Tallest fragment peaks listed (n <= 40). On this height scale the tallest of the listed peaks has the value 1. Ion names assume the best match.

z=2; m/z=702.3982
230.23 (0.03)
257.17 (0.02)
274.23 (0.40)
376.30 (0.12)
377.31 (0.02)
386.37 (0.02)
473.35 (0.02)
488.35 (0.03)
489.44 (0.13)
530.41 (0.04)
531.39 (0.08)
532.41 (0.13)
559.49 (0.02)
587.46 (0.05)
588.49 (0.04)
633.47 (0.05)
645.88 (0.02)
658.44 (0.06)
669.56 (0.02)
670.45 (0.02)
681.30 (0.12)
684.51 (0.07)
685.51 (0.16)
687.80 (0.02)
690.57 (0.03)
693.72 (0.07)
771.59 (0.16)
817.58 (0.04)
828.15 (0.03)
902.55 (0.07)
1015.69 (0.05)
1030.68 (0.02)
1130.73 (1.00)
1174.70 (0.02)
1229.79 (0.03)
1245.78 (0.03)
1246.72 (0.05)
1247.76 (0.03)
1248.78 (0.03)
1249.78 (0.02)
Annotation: y2 274.23; b3 488.35; b4 587.46; y5 633.47; b5 658.44; p-H2O++ 693.72; b6 771.59; y7 817.58; b7 902.55; b8 1015.69; y9 1030.68; b9 1130.73; b10 1229.79
Candidates:
1) (tmt)-GSNVALMLDVR - confident
Mods: a TMT 6/10/11-plex tag on the N-terminus
Formula: C57[13C]4H107N16[15N]O18S
Intensity explained: 60%
Backbone bonds with an ion: 9 of 10
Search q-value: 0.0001
Source protein: Tyrosine-protein phosphatase non-receptor type 7 (PTPN7, P35236)
Residues: 43-53
Taxon: Homo sapiens
Neutral mass: 1402.782 Da

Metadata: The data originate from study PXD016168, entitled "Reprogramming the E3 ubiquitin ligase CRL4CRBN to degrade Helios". This sample is of Homo sapiens origin. Proteins were proteolysed with trypsin. Instrument: Orbitrap Fusion Lumos, CID. MS2 resolution: low (0.5 m/z tolerance).